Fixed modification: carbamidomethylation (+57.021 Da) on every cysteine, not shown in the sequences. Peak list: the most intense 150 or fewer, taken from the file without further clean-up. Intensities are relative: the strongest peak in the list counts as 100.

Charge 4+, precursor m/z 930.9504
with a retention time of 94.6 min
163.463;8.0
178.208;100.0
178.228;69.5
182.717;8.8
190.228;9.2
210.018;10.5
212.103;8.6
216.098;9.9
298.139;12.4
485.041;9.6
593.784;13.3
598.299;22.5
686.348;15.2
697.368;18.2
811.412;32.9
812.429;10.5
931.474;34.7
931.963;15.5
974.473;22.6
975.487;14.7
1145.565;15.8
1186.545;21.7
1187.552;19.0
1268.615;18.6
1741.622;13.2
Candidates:
1) ESVLQFYPK(gg)ANIVAYHDSIMNPDYNVEFFR, probability 60%
2) anything else, probability 40%
Precursor neutral mass: 3719.772 Da
Peak labels: 298.139 (b3-H2O), 593.784 (y9^2), 598.299 (y4), 686.348 (b6-H2O), 697.368 (y5), 811.412 (y6), 974.473 (y7), 1186.545 (y9), 1187.552 (y9 13C)

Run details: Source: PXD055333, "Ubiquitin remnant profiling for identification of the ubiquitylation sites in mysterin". The sample analysed here came from Homo sapiens. The sample: strain: HEK293T; material: cells; extract: K-ε-GG ubiquitin remnant peptide enrichment. The proteins underwent trypsin digestion. The instrument in this experiment was Orbitrap Fusion Lumos; ions were fragmented by HCD.